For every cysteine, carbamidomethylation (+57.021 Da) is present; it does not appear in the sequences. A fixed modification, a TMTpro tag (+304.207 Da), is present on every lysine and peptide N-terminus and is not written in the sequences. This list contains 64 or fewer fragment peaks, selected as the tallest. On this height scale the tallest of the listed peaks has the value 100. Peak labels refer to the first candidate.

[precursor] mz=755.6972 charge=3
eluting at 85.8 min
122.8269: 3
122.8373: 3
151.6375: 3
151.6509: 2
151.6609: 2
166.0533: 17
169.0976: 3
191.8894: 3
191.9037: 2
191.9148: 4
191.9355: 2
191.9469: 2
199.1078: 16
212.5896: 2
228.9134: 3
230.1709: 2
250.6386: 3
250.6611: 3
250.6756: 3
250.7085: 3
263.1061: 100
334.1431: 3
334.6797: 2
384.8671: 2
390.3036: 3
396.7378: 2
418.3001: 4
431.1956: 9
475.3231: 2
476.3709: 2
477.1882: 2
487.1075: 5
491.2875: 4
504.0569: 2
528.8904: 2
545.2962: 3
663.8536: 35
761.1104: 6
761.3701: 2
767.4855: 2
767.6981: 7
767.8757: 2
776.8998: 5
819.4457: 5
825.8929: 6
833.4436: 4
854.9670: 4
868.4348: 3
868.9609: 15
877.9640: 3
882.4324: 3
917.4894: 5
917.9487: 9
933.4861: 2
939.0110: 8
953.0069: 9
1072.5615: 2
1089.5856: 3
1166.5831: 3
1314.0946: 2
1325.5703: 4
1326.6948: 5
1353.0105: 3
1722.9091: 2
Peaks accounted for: {"166.05": "y1 +M(ox)", "263.11": "y2 +P", "334.14": "y3 +A", "431.20": "y4 +P", "418.30": "b1 +L", "475.32": "b2 +G", "933.49": "b6", "1089.59": "b7 +R", "545.30": "b7^2", "761.37": "b11^2", "825.89": "b12^2 +E", "882.43": "b13^2 +L", "917.95": "b14^2 +A", "199.11": "y2-64", "1072.56": "b7-17", "1326.69": "b10-98", "663.85": "b10-98^2", "776.90": "b12-98^2", "833.44": "b13-98^2", "868.96": "b14-98^2", "917.49": "b15-98^2", "953.01": "b16-98^2", "390.30": "a1", "169.10": "internal-AP"}
Ranking: {"LGAEEERPGT(ph)PELAPAPM(ox)": "99%"}
PTMs: phosphorylation on T10 and oxidation on M18 | Elemental formula: C88[13C]7H155N22[15N]2O35PS | Precursor error: -1.0 ppm | Backbone bonds with an ion: 11 of 17 | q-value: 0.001 | Species: Mus musculus | Measured neutral mass: 2264.070 Da | Peptide ends: one end was not made by the enzyme

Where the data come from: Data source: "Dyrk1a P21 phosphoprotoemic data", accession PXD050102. The sample analysed here came from Mus musculus. Sample conditions: material: whole brain; time: postnatal day 21; extract: phosphopeptide immunoaffinity enrichment. Proteins were proteolysed with trypsin. The measurements used Orbitrap Fusion as the mass spectrometer and HCD for fragmentation.